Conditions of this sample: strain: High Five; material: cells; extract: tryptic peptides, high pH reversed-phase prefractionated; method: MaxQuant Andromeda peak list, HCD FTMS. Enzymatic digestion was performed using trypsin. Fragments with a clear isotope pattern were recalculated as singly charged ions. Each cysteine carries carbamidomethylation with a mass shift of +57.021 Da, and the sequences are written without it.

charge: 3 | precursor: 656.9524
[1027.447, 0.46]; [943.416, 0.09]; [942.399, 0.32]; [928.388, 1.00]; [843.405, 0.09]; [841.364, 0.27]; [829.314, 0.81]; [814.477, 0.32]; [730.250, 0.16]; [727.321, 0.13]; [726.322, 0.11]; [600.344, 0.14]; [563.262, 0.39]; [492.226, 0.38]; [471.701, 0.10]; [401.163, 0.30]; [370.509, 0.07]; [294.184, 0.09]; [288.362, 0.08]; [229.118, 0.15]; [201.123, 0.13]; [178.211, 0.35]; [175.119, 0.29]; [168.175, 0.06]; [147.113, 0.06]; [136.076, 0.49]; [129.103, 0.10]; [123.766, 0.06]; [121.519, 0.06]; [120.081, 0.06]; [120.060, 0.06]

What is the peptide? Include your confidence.
TDM[Oxidation]DHNVIVSDYAAMDR
Probability: 0.99
Other contenders: nothing close

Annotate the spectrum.
  175.119 y1
  492.226 y4
  563.262 y5
  726.322 y6
  841.364 y7
  928.388 y8
  1027.447 y9
  730.250 b6
  829.314 b7
  942.399 b8
  471.701 b8++
  136.076 imm(Y)

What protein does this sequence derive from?
T-complex protein 1 subunit delta (LOC118281587, A0A2H1V5C0, Spodoptera frugiperda), residues 255 to 271 (shared; other genes: 1).

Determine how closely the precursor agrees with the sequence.
Using the theoretical m/z of 656.9524, one obtains an error of 0.0 ppm.